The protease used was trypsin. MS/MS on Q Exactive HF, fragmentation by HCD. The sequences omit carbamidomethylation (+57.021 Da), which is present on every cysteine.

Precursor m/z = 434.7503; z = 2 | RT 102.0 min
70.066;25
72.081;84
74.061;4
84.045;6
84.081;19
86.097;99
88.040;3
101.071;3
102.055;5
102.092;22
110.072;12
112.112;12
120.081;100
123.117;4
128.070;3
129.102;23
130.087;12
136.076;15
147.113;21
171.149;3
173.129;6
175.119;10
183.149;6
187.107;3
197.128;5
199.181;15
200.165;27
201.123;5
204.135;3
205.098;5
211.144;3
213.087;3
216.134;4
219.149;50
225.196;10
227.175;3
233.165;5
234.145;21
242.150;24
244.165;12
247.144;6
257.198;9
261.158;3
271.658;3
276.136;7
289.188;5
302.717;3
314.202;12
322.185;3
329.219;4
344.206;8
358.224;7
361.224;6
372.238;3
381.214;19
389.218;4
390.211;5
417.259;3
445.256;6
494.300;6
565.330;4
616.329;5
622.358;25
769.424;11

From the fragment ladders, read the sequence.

The precursor ion (m/z 434.7503, charge 2+) has a neutral mass of 867.486 Da.

y ladder as read from the C-terminus, with water plus a proton (19.018) as the base:
y1 147.113: +128.095 = K
y2 234.145: +87.032 = S
y3 381.214: +147.069 = F
y4 494.300: +113.086 = L/I
y5 565.330: +71.030 = A
y6 622.358: +57.028 = G
y7 769.424: +147.066 = F
Delta (MH+ - last y): 99.07 = V

The peptide VFGALFSK is the match, with a theoretical mass of 867.485 Da. The masses do not tell L from I, so that choice is not read from the ladders.

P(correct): 0.99
Matched peaks: 147.113 (y1), 234.145 (y2), 381.214 (y3), 494.300 (y4), 565.330 (y5), 622.358 (y6), 769.424 (y7), 247.144 (b2), 129.102 (y1-H2O), 130.087 (y1-NH3), 216.134 (y2-H2O), 219.149 (a2), 205.098 (int. FG), 233.165 (int. LF-CO), 242.150 (int. GAL), 261.158 (int. LF), 276.136 (int. FGA), 389.218 (int. FGAL), 72.081 (imm V), 84.081 (imm K-NH3), 86.097 (imm L/I), 120.081 (imm F)